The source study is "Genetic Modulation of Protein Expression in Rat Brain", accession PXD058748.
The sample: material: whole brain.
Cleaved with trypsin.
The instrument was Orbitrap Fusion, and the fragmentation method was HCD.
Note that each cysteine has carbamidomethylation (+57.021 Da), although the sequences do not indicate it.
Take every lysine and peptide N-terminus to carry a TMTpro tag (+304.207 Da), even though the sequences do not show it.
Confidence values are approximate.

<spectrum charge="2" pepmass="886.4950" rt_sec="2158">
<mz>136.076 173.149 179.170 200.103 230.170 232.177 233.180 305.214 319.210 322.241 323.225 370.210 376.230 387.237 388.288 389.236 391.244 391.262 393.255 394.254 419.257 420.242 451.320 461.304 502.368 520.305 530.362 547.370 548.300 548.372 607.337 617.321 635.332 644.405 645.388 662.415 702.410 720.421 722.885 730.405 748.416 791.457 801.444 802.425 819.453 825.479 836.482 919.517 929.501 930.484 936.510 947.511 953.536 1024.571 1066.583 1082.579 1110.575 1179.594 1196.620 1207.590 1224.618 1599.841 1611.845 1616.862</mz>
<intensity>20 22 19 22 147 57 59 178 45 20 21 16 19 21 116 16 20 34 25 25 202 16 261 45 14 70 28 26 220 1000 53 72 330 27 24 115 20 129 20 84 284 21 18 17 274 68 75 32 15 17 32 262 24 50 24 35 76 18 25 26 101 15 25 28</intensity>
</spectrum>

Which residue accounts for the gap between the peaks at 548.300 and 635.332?
The gap is 87.032, which matches serine (S), residue mass 87.032.

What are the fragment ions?
imm Y at 136.076 | int(AQ) at 200.103 | whole tag at 305.214 | a1 at 391.262 | b1 at 419.257 | y1 at 451.320 | a2 at 520.305 | y2-H2O at 530.362 | b2 at 548.300 | y2 at 548.372 | a3 at 607.337 | b3-H2O at 617.321 | b3 at 635.332 | y3-H2O at 644.405 | y3-NH3 at 645.388 | y3 at 662.415 | a4 at 720.421 | b4-H2O at 730.405 | b4 at 748.416 | a5 at 791.457 | b5-H2O at 801.444 | b5-NH3 at 802.425 | b5 at 819.453 | y4 at 825.479 | a6 at 919.517 | b6-H2O at 929.501 | b6-NH3 at 930.484 | y5-NH3 at 936.510 | b6 at 947.511 | y5 at 953.536 | y6 at 1024.571 | a7 at 1082.579 | b7 at 1110.575 | a8 at 1196.620 | b8-NH3 at 1207.590 | b8 at 1224.618

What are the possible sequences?
NESLAQYNPK [firm, 99%]

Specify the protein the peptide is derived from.
Phosphatidylinositol 3-kinase regulatory subunit alpha (Pik3r1, Q63787), residues 410 to 419.

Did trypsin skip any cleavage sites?
No missed cleavages.

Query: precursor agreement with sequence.
The expected m/z is 886.4953, making the error -0.4 ppm.